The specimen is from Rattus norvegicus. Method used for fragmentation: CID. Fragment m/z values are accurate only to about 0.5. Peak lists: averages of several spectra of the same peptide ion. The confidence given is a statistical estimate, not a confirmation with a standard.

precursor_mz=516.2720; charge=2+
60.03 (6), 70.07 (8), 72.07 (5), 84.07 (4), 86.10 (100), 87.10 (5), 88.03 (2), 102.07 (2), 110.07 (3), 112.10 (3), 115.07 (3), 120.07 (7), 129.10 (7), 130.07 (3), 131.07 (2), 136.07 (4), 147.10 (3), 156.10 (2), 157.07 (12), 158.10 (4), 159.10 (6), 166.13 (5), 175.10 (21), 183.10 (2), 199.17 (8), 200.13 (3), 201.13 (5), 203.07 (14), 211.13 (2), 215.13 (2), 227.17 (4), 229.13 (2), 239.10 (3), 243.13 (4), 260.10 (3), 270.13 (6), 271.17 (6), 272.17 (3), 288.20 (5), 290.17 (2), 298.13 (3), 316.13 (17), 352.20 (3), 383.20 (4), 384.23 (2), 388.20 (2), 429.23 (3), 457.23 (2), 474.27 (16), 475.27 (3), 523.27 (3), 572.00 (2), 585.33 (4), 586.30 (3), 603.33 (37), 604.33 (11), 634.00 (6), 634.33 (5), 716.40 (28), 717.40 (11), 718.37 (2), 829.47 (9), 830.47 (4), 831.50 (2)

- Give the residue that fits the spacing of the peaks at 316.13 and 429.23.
  The difference is 113.10, which corresponds to leucine or isoleucine (L/I), residue mass 113.08.

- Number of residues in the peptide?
  It contains 9 residues.

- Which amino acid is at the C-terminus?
  Arginine (R)

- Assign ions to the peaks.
  72.07 -> imm V; 157.07 -> y1-H2O; 175.10 -> y1; 183.10 -> b2-H2O; 201.13 -> b2; 288.20 -> a3; 298.13 -> b3-H2O; 316.13 -> b3; 429.23 -> b4; 457.23 -> y4-NH3; 474.27 -> y4; 475.27 -> y4+i; 585.33 -> y5-H2O; 603.33 -> y5; 604.33 -> y5+i; 716.40 -> y6; 717.40 -> y6+i; 829.47 -> a8

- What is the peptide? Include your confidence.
  LSDLEEVAR (very strong)